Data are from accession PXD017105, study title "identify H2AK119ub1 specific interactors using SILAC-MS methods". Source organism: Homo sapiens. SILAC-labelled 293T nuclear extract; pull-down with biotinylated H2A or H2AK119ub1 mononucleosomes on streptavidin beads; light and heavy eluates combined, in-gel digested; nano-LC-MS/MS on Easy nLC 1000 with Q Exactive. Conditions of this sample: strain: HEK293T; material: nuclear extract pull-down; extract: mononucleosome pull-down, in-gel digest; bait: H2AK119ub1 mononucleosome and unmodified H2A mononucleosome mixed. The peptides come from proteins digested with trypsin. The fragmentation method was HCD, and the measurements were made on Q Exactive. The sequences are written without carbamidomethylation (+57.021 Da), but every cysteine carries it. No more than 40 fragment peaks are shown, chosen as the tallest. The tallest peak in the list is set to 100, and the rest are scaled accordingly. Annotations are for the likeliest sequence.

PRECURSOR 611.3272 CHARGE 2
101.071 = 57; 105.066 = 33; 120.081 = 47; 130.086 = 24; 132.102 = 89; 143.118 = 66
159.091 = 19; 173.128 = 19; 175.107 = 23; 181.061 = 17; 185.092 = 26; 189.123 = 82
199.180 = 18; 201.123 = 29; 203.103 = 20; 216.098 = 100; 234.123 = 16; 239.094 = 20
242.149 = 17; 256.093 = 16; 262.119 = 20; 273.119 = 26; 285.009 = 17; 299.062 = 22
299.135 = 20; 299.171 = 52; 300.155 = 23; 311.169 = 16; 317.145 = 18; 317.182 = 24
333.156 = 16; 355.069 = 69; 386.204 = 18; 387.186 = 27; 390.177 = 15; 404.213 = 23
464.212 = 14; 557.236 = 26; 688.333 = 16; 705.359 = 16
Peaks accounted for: 132.102 y1, 189.123 y2, 317.182 y3, 404.213 y4, 203.103 b2, 317.145 b3, 464.212 b4, 705.359 b7, 299.171 y3-H2O, 300.155 y3-NH3, 386.204 y4-H2O, 387.186 y4-NH3, 185.092 b2-H2O, 299.135 b3-H2O, 688.333 b7-NH3, 175.107 a2, 173.128 internal-LS-CO, 201.123 internal-LS, 216.098 internal-TN, 234.123 internal-NF-CO, 242.149 internal-AGI, 262.119 internal-NF, 273.119 internal-SQG, 333.156 internal-NFA, 390.177 internal-NFAG, 101.071 imm(Q), 120.081 imm(F)
Possible identities: {"TTNFAGILSQGL": "high"}
PTMs: none | Share of listed intensity explained: 70% | Taxon: Homo sapiens | Order not fixed by the main ion series: A5-I7